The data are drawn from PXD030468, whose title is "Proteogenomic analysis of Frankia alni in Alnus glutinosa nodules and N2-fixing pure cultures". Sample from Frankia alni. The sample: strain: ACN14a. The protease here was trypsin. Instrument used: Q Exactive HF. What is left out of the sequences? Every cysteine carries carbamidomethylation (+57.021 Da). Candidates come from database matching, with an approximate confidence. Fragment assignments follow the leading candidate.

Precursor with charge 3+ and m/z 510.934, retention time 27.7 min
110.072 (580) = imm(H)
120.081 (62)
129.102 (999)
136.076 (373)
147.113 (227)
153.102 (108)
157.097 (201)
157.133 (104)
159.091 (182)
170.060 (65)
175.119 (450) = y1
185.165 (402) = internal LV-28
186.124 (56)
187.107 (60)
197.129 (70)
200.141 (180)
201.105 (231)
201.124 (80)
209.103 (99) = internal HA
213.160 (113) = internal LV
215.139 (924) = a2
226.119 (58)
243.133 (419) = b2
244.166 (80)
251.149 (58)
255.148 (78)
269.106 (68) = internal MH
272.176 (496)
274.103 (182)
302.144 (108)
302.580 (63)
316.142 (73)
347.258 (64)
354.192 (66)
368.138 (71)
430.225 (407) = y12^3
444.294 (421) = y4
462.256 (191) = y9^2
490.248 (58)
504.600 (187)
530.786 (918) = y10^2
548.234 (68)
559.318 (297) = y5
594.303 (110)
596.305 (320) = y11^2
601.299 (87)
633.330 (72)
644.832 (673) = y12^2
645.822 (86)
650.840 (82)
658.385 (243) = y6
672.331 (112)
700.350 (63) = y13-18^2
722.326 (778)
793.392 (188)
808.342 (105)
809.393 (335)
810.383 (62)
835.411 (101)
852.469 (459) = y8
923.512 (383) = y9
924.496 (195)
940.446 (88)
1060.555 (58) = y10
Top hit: LEPMHAGHVDGLVR
Est. probability: 0.99
Competing matches: none
Modifications: none; Chemical formula: C66H107N21O19S; Intensity explained: 51%; Source protein: Acetyltransferase (FRAAL4370, Q0RHL4); Position in protein: 20-33; Observed mass: 1529.780 Da; Order not shown by the fragments: L1-E2, G7-H8, G11-V13